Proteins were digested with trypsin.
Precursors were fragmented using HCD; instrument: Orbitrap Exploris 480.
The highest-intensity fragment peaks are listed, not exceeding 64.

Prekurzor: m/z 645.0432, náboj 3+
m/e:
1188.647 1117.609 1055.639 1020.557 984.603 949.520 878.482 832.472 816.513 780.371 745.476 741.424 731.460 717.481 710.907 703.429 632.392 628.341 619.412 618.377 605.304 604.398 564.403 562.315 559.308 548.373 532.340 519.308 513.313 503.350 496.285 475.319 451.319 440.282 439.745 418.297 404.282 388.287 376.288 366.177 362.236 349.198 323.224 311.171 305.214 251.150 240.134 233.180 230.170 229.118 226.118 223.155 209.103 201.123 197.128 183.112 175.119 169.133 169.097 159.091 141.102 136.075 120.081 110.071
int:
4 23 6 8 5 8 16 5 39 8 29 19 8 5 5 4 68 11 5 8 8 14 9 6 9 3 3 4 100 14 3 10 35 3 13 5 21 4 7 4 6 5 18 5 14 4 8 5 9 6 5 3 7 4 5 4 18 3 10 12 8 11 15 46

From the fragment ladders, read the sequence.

Precursor (3+) at m/z 645.0432: neutral mass 1932.108 Da.

Beginning at water plus a proton (19.018), read the y ions from the C-terminus:
y1 175.119: +156.101 = R
y? 513.313: +338.194 = a gap that this step does not resolve
y? 628.341: +115.028 = D
y? 741.424: +113.083 = L/I
y? 878.482: +137.058 = H
y? 949.520: +71.038 = A
y? 1020.557: +71.037 = A
y? 1117.609: +97.052 = P
y? 1188.647: +71.038 = A
From the last y ion to the whole peptide (MH+): 744.47 = a gap that this step does not resolve

b ions read from the N-terminal end; the starting point is a proton (1.007):
b1 404.282: +403.275 = V with the terminal +304.21
b2 503.350: +99.068 = V
b3 632.392: +129.042 = E
b4 745.476: +113.084 = L/I
b5 816.513: +71.037 = A
b7 984.603: +168.090 = possibly A + P
b8 1055.639: +71.036 = A

Partial sequence: [+304.2071]-VVELAPAAHLD<gap 338.194>R. Each L may be isoleucine.

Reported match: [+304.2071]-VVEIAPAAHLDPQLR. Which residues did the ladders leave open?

338.194 = PQL (calculated 338.195)
The whole peptide comes to 1932.112 Da, against 1932.108 measured.

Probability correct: 99%
Peak labels:
175.119 y1
513.313 y4
628.341 y5
741.424 y6
878.482 y7
439.745 y7²⁺
949.520 y8
1020.557 y9
1117.609 y10
559.308 y10²⁺
1188.647 y11
404.282 b1
503.350 b2
632.392 b3
745.476 b4
816.513 b5
984.603 b7
1055.639 b8
710.907 b11²⁺
496.285 y4-NH3
376.288 a1
604.398 a3
717.481 a4
141.102 int AP-CO
169.097 int AP
201.123 int VE-CO
209.103 int AH
223.155 int HL-CO
226.118 int PQ
229.118 int VE
240.134 int APA
251.150 int HL
311.171 int APAA
366.177 int HLD
605.304 int PAAHLD
110.071 imm H
305.214 intact tag